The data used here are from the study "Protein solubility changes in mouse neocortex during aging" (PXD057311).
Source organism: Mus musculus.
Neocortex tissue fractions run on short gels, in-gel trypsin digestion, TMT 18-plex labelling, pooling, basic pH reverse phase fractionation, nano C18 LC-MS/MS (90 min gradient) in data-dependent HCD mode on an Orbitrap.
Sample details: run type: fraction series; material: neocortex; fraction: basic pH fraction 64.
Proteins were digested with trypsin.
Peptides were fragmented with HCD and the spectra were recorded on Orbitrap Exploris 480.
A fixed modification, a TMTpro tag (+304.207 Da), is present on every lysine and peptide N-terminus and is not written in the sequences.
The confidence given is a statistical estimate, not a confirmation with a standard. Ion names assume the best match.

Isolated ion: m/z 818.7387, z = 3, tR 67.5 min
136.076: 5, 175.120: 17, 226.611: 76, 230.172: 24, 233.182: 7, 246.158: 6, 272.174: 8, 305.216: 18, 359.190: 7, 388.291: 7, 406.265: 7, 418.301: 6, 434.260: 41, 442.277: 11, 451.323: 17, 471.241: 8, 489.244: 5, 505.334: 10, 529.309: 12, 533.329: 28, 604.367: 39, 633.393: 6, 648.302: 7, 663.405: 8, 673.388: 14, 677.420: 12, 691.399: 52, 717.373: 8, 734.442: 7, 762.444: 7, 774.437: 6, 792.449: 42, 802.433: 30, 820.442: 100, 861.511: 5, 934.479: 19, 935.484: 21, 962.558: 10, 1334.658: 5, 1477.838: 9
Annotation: 820.44 (y7); 802.43 (y7-H2O); 935.48 (y9 isotope); 934.48 (y9); 305.22 (whole tag); 175.12 (y1); 529.31 (b2); 442.28 (b1); 717.37 (b4); 272.17 (y2); 359.19 (b4^2); 136.08 (immonium Y)
Proposed sequence: HSMGPGSYGDNIGGGQIYSPR - 90%
Modified residues: only the fixed ones; Elemental formula: C99[13C]7H161N29[15N]2O34S; Precursor error: +9.1 ppm; Bonds covered: 7 of 20; Observed mass: 2453.194 Da; Order not shown by the fragments: M3-G4, P5-I12, G15-S19